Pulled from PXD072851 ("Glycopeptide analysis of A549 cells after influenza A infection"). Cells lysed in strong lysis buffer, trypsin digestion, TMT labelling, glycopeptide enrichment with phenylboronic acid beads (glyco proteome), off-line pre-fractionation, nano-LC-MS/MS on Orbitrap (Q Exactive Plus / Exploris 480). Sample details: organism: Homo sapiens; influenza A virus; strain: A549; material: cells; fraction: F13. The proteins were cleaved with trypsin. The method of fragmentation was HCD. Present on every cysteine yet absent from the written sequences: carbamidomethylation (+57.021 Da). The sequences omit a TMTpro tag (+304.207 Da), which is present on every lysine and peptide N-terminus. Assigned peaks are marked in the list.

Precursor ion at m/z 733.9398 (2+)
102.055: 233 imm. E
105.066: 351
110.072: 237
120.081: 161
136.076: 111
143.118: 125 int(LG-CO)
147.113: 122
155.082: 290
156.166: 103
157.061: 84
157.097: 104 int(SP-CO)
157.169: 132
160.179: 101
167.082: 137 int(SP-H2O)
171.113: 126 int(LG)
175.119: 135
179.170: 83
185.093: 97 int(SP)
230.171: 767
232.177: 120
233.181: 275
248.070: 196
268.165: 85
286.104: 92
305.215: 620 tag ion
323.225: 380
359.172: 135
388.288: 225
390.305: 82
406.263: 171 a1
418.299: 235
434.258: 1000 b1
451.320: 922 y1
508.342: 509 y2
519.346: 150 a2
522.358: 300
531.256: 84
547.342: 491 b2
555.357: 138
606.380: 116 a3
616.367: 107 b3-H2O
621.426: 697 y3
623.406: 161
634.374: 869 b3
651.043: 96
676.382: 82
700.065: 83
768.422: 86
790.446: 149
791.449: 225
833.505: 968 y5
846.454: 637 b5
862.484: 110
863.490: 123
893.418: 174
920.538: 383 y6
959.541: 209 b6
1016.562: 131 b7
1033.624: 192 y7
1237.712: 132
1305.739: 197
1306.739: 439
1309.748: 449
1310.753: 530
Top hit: ELSPDLGK (confidence 99%)
Mods: only the fixed ones; Elemental formula: C53[13C]14H113N11[15N]4O20; Theoretical neutral mass: 1465.8637 Da; Matched intensity: 53%; From protein: E3 ISG15--protein ligase HERC5 (HERC5, Q9UII4); Species: Homo sapiens; Residues the ladder does not order: P4-D5